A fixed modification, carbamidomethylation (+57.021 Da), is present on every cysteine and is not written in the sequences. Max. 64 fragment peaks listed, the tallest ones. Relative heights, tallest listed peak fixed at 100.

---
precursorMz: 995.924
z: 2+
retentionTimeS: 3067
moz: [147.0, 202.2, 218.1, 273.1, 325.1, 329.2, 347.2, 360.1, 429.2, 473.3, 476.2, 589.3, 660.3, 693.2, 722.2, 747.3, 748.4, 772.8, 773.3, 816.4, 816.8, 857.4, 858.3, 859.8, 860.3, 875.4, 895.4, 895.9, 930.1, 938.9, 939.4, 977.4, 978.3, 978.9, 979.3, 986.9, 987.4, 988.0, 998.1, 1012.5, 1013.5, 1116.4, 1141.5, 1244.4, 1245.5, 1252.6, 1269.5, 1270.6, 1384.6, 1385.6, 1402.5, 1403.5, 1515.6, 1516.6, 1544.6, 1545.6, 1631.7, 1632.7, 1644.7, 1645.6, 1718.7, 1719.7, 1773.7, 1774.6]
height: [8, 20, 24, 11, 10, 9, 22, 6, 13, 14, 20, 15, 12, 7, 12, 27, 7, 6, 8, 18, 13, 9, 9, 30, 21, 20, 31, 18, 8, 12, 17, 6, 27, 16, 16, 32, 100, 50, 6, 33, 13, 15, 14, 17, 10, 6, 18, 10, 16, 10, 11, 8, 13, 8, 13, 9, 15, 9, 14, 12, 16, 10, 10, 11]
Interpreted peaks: 147.0 = y1, 218.1 = y2, 347.2 = y3, 476.2 = y4, 589.3 = y5, 660.3 = y6, 747.3 = y7, 875.4 = y8, 1012.5 = y9, 1141.5 = y10, 1269.5 = y11, 1384.6 = y12, 1544.6 = y13, 773.3 = y13++, 1631.7 = y14, 816.4 = y14++, 1718.7 = y15, 859.8 = y15++, 895.4 = y16++, 939.4 = y17++, 202.2 = b2, 273.1 = b3, 360.1 = b4, 722.2 = b7, 1116.4 = b10, 1244.4 = b11, 1402.5 = b13, 1515.6 = b14, 1644.7 = b15, 1773.7 = b16, 329.2 = y3-H2O, 857.4 = y8-H2O, 1252.6 = y11-NH3, 429.2 = b5-H2O, 986.9 = prec-H2O++, 748.4 = y7 isotope, 1013.5 = y9 isotope, 1245.5 = b11 isotope, 1270.6 = y11 isotope, 1385.6 = y12 isotope, 1403.5 = b13 isotope, 1516.6 = b14 isotope, 1545.6 = y13 isotope, 1632.7 = y14 isotope, 1645.6 = b15 isotope, 1719.7 = y15 isotope, 1774.6 = b16 isotope
Sequence: NSASSCDQEHQSALEEAK (0.99)
Modified residues: only the fixed ones
Intensity explained: 67%
Source protein: SPARC-related modular calcium-binding protein 2 (Smoc2, Q8CD91)
Protein's organism: Mus musculus
Measured neutral mass: 1989.833 Da

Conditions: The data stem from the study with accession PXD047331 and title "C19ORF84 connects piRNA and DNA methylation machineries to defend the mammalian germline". The sample derives from Mus musculus. The sample was digested using trypsin. Mass spectrometer: Orbitrap Fusion Lumos. Fragmentation method: HCD. Expect fragment mass errors of up to 0.5 m/z.